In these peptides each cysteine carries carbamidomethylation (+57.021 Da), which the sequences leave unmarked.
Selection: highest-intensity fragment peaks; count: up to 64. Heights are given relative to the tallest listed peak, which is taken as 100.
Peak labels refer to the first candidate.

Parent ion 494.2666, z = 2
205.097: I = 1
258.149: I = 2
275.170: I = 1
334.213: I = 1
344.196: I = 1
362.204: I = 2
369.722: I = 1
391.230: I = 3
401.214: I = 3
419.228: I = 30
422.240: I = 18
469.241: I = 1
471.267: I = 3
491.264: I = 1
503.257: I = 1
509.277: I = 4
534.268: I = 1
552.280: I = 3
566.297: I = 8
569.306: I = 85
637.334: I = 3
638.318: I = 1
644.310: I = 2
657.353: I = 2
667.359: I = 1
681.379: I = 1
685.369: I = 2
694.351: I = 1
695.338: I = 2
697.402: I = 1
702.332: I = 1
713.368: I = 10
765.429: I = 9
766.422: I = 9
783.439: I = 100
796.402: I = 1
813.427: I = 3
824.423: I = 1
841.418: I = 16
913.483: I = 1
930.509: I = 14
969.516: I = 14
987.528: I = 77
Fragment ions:
| m/z | ion |
|---|---|
| 205.097 | b2 |
| 258.149 | y2-NH3 |
| 275.170 | y2 |
| 391.230 | a3 |
| 401.214 | b3-H2O |
| 419.228 | b3 |
| 422.240 | y3 |
| 509.277 | int(FK[hydroxyisobutyryl]F) |
| 552.280 | y4-NH3 |
| 566.297 | b4 |
| 569.306 | y4 |
| 637.334 | int(K[hydroxyisobutyryl]FFQ) |
| 685.369 | a5 |
| 713.368 | b5 |
| 766.422 | y5-NH3 |
| 783.439 | y5 |
| 813.427 | a6 |
| 841.418 | b6 |
| 913.483 | y6-NH3 |
| 930.509 | y6 |
| 987.528 | prec |
Suggested sequence: GFK[hydroxyisobutyryl]FFQK
Probability correct: 90%
Molecular formula: C50H70N10O11
Matched intensity: 88%
From protein: Polypyrimidine tract-binding protein 1 (Ptbp1, P17225)
Residues: 507-513
Protein's organism: Mus musculus
Precursor neutral mass: 986.519 Da

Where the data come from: organism=Mus musculus. Digestion was done with trypsin. Instrument of acquisition: timsTOF Pro. Where isotope peaks gave a fragment's charge, it was converted to its singly charged m/z.